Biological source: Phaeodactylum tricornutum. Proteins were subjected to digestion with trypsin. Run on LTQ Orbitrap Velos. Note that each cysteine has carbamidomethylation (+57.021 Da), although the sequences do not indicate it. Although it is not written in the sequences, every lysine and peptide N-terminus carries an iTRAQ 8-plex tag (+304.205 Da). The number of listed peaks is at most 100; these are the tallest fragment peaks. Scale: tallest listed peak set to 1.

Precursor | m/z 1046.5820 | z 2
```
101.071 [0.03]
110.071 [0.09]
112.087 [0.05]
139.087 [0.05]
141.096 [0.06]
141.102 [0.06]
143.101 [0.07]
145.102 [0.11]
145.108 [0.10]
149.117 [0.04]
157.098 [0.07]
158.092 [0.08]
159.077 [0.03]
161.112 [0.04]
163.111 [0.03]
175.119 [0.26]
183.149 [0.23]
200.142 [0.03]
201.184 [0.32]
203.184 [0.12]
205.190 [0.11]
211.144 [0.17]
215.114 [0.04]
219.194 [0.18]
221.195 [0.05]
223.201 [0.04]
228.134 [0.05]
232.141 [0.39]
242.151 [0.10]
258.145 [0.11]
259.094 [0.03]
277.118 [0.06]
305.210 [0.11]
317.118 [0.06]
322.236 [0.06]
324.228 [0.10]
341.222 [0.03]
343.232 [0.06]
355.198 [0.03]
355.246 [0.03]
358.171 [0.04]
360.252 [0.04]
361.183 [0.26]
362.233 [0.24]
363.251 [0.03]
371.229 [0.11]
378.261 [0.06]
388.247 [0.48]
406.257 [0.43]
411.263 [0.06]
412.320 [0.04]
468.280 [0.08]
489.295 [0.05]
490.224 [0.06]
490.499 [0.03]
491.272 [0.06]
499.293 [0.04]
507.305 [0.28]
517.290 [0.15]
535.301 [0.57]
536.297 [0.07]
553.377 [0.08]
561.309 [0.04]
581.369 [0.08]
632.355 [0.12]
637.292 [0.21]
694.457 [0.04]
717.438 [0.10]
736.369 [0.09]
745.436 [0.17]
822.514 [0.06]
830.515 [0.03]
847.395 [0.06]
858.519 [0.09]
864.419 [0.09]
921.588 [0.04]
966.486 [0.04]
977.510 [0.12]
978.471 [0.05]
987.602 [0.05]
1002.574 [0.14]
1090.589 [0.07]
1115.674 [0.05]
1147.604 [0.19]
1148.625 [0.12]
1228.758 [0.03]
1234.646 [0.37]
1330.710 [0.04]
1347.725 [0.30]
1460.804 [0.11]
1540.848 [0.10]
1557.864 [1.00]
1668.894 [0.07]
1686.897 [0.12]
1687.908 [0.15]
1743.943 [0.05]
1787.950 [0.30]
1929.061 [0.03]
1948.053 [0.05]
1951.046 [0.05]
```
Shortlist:
#1 TEPILSGLLQVFQ(+0.98)EGR - 0.99
Modified residues: deamidation on Q13; Theoretical neutral mass: 2091.1519 Da; Precursor mass error: -1.2 ppm; Intensity explained: 65%; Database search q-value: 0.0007; Measured neutral mass: 2091.149 Da; Stretches of unproven order: none
Annotated peaks:
101.07 → immonium Q
112.09 → immonium R-NH3
158.09 → y1-NH3+
175.12 → y1+
183.15 → int(PI-CO)
211.14 → int(PI)
215.11 → y2-NH3+
228.13 → int(QV)
232.14 → y2+
242.15 → int(LQ)
258.15 → int(LSG)
259.09 → int(Q(+0.98)E)
277.12 → int(FQ(+0.98))
305.21 → whole tag
324.23 → int(PIL)
361.18 → y3+
371.23 → int(ILSG)
378.26 → a1+
406.26 → b1+
411.26 → int(PILS)
468.28 → int(PILSG)
490.22 → y4+
507.31 → a2+
517.29 → b2-H2O+
535.30 → b2+
581.37 → int(PILSGL)
632.36 → b3+
637.29 → y5+
736.37 → y6+
745.44 → b4+
847.40 → y7-NH3+
858.52 → b5+
864.42 → y7+
977.51 → y8+
1002.57 → b7+
1090.59 → y9+
1115.67 → b8+
1147.60 → y10+
1228.76 → b9+
1234.65 → y11+
1330.71 → y12-NH3+
1347.73 → y12+
1460.80 → y13+
1540.85 → y14-NH3+
1557.86 → y14+
1668.89 → y15-H2O+
1686.90 → y15+
1687.91 → y15+ isotope